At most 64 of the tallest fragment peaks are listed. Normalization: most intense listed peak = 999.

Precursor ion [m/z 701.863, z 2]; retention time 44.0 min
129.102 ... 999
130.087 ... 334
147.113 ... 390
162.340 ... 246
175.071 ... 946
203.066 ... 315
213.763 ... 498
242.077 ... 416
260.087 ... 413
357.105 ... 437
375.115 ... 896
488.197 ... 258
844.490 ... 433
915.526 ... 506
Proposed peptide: DSGDLANVNKLEK (prob. 0.99)
Modified residues: none; Calculated mass: 1401.7100 Da; Cleavages seen: 6 of 12
Fragment annotation:
mz,ion
129.10,y1-H2O
130.09,y1-NH3
147.11,y1
175.07,a2
203.07,b2
242.08,b3-H2O
260.09,b3
357.11,b4-H2O
375.12,b4
488.20,b5
844.49,y7
915.53,y8

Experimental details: The sample is from Microbacterium sp. LEw-1055. The protein sample was treated with trypsin for digestion. MS used: Q Exactive HF.